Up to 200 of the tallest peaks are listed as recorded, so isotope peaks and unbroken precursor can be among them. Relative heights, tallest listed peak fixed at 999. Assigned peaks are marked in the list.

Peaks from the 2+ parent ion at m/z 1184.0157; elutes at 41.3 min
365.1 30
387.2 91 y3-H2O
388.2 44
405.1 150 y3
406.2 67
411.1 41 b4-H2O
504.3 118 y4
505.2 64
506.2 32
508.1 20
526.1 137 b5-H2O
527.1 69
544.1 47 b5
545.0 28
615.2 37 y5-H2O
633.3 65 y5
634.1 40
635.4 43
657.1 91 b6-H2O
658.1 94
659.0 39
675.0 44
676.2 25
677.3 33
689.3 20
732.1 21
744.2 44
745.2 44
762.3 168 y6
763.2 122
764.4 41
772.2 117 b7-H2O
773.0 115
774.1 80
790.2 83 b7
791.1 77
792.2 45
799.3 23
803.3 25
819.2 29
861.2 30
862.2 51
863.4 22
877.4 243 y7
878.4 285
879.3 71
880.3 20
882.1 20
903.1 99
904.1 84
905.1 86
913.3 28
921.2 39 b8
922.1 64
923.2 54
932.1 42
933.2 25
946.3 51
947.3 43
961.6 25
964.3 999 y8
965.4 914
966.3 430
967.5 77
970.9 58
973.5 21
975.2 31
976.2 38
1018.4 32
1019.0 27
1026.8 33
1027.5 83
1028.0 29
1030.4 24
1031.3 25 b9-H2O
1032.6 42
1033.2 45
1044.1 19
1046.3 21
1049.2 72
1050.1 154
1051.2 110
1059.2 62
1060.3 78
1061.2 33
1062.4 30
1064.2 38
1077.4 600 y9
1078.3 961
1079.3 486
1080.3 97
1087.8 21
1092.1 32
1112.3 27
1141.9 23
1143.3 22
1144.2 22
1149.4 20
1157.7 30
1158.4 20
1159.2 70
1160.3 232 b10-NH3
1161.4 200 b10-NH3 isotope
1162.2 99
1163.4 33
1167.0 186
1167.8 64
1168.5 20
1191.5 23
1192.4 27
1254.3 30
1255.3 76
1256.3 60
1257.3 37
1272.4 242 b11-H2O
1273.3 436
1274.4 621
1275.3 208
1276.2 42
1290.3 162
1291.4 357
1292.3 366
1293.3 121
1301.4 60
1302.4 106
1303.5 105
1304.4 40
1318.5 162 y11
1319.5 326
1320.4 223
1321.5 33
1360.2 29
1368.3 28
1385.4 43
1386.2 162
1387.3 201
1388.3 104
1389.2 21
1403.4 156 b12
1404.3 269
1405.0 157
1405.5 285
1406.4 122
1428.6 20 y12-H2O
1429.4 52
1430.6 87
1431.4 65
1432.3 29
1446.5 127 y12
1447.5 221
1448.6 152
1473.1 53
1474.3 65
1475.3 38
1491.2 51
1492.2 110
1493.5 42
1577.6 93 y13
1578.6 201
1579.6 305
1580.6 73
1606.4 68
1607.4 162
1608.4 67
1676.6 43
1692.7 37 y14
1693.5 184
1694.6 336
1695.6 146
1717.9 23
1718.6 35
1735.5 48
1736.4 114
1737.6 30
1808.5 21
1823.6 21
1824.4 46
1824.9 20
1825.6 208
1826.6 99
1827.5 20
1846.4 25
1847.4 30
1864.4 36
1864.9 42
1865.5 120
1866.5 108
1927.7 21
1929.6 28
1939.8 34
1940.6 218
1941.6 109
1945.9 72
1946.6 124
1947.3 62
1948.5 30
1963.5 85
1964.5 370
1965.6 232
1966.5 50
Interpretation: EGEIDMDMQQILSDEEVEEK
Certainty: 99%
Chemical formula: C96H155N23O42S2 | Calculated monoisotopic mass: 2366.0141 Da | Share of listed intensity explained: 20% | Bond coverage: 12 of 19 | Source protein: Ferredoxin (fdx, P00216) | Organism: Halobacterium salinarum | Observed mass: 2366.017 Da | Order taken from the database: E1-D5, Q10-I11, E18-K20

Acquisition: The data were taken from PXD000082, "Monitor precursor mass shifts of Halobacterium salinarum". The study's record names Halobacterium salinarum and Homo sapiens. Conditions of this sample: strain: NRC-1; material: gas vesicle-depleted cell lysate; medium: complex Halobacterium medium with trace metals (CM+). Digestion of the proteins employed trypsin. The instrument in this experiment was LTQ Orbitrap; ions were fragmented by CID. The fragment scans are low resolution (about ±0.5 m/z).